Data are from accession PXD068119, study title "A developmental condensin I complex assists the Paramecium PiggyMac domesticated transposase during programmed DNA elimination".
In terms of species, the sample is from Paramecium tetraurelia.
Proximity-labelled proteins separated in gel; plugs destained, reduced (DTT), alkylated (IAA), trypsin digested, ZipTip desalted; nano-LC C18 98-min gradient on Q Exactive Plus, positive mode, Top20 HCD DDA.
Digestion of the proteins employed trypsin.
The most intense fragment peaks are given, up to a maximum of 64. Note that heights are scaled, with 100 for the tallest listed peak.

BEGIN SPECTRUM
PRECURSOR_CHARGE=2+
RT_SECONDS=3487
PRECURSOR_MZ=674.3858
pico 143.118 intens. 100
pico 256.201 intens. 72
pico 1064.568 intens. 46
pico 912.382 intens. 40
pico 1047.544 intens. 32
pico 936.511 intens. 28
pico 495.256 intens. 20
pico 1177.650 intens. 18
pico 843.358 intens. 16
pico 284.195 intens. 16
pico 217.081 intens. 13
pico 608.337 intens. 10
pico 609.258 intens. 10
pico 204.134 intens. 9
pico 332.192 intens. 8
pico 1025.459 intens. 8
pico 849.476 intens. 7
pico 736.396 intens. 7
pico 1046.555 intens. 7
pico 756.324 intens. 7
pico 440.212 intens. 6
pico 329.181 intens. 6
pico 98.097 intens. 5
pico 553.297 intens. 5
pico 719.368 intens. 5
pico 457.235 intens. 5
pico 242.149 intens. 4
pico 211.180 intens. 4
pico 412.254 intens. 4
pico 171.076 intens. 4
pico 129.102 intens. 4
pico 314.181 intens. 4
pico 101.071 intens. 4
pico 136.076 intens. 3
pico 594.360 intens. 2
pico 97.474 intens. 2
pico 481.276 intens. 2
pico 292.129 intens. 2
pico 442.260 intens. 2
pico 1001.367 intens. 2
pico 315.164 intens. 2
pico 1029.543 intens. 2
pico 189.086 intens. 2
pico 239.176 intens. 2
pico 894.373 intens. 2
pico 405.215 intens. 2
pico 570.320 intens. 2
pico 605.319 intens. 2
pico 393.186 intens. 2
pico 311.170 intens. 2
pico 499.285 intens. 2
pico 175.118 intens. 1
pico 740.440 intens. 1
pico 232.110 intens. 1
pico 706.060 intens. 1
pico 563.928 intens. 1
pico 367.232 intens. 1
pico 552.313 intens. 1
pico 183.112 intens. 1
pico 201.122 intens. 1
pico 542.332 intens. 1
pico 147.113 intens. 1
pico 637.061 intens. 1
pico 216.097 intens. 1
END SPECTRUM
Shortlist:
1. (cam)-ILQSLQIYQGK (confidence 80%)
Observed mass: 1346.757 Da
Peak annotations: 101.071 -> immonium Q, 129.102 -> y1-H2O, 136.076 -> immonium Y, 143.118 -> a1, 147.113 -> y1, 183.112 -> int SL-H2O, 201.122 -> int SL, 204.134 -> y2, 216.097 -> int QS, 242.149 -> int LQ, 256.201 -> a2, 284.195 -> b2, 292.129 -> int YQ, 311.170 -> int LQS-H2O, 314.181 -> y3-H2O, 315.164 -> y3-NH3, 329.181 -> int LQS, 332.192 -> y3, 412.254 -> b3, 457.235 -> int QSLQ, 481.276 -> b4-H2O, 495.256 -> y4, 499.285 -> b4, 594.360 -> b5-H2O, 608.337 -> y5, 719.368 -> y6-NH3, 736.396 -> y6, 849.476 -> y7, 936.511 -> y8, 1046.555 -> y9-H2O, 1047.544 -> y9-NH3, 1064.568 -> y9, 1177.650 -> y10